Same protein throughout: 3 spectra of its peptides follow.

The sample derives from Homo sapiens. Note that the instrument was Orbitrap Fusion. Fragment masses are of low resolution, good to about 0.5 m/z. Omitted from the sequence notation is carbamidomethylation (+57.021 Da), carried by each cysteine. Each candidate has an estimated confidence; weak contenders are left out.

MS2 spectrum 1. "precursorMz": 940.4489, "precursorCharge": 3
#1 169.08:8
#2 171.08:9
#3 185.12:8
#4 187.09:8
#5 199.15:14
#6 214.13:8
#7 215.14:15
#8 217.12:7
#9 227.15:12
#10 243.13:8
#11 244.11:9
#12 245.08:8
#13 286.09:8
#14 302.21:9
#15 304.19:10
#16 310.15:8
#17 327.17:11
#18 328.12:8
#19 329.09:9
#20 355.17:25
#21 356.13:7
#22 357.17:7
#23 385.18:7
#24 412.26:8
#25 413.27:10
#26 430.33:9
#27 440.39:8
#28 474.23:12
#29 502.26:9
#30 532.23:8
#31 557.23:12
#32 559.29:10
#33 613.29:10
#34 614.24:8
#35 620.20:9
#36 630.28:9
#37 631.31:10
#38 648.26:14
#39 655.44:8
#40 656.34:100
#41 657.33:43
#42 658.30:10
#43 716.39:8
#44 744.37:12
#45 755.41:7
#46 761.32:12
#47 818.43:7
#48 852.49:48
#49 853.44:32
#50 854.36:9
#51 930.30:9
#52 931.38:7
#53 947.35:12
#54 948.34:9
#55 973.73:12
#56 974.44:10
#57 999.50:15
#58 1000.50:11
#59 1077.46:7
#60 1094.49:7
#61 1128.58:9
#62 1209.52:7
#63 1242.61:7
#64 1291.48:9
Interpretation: SSEMNVLIPTEGGDFNEFPVPEQFK[+8.0142] (prob. 0.99)
Ions assigned: b(3)-H2O+ 286.09 | y(2)+ 302.21 | b(3)+ 304.19 | y(3)-H2O+ 412.26 | y(3)-NH3+ 413.27 | y(3)+ 430.33 | b(5)-NH3+ 532.23 | y(4)+ 559.29 | b(6)-H2O+ or b(12)++ 630.28 | b(6)-NH3+ 631.31 | b(6)+ 648.26 | y(5)+ 656.34 | y(5)+ iso1 657.33 | y(6)+ 755.41 | b(7)+ 761.32 | y(7)+ 852.49 | y(7)+ iso1 853.44 | y(17)++ 973.73 | y(8)+ 999.50 | y(8)+ iso1 1000.50 | y(19)-H2O++ 1077.46 | y(9)+ 1128.58 | y(10)+ 1242.61

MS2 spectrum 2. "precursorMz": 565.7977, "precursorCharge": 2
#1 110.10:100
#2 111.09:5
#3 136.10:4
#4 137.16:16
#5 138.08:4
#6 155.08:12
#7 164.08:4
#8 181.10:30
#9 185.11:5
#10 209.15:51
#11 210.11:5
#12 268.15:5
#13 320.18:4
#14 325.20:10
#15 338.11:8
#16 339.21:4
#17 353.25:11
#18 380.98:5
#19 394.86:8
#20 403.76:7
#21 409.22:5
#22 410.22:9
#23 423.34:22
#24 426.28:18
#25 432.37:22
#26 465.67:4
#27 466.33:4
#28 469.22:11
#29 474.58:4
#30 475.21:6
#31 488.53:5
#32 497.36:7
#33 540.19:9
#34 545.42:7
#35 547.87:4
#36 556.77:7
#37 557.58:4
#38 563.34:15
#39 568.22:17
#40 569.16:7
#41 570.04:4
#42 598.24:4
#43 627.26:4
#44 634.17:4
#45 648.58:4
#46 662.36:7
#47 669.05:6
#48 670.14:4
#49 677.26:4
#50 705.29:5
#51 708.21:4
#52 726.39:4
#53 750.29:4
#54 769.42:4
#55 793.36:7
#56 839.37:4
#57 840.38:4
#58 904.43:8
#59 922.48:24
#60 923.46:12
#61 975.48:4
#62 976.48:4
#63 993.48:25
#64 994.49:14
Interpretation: HAEMVHTGLK[+8.0142] (prob. 0.99)
Ions assigned: y(1)-H2O+ 137.16 | y(1)+ 155.08 | a(2)+ 181.10 | b(2)+ 209.15 | y(2)+ 268.15 | b(3)-H2O+ 320.18 | y(3)+ 325.20 | b(3)+ 338.11 | b(6)++ 353.25 | y(4)-NH3+ 409.22 | b(8)-H2O++ 423.34 | y(4)+ 426.28 | b(8)++ 432.37 | b(4)+ 469.22 | y(9)++ 497.36 | a(5)+ 540.19 | parent-H2O++ 556.77 | y(5)+ 563.34 | b(5)+ 568.22 | b(5)+ iso1 569.16 | y(6)+ 662.36 | a(6)+ 677.26 | b(6)+ 705.29 | y(7)+ 793.36 | y(8)-H2O+ 904.43 | y(8)+ 922.48 | y(8)+ iso1 923.46 | y(9)-H2O+ 975.48 | y(9)+ 993.48 | y(9)+ iso1 994.49

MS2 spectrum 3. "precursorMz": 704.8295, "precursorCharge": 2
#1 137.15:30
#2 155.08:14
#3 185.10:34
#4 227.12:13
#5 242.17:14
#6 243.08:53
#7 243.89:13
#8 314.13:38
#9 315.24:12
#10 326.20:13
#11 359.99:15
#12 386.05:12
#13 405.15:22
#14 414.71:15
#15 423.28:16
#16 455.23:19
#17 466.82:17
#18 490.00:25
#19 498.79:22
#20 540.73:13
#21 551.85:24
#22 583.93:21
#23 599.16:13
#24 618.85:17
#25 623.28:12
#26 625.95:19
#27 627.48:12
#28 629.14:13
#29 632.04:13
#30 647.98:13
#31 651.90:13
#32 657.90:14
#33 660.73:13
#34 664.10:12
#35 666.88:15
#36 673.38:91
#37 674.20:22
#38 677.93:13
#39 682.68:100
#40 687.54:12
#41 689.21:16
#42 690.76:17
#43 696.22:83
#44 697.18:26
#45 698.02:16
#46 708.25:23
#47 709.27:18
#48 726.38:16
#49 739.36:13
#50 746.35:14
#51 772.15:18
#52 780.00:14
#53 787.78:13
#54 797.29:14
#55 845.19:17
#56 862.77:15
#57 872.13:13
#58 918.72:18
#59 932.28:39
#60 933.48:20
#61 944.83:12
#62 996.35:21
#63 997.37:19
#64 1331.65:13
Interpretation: LEAVSHTSDM[+15.9949]HR[+10.0083] (prob. 0.99)
Ions assigned: y(1)+ 185.10 | b(2)+ 243.08 | b(3)+ 314.13 | y(7)++ 455.23 | y(8)++ 498.79 | y(10)++ 583.93 | y(6)+ 772.15 | y(8)+ 996.35

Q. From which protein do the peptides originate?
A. Adenylyl cyclase-associated protein 1 (CAP1, Q01518).

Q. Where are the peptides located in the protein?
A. LEAVSHTSDMHR (18-29), HAEMVHTGLK (72-81), SSEMNVLIPTEGGDFNEFPVPEQFK (434-458).

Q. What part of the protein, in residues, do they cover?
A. Of 475 residues, they cover 47 (10%).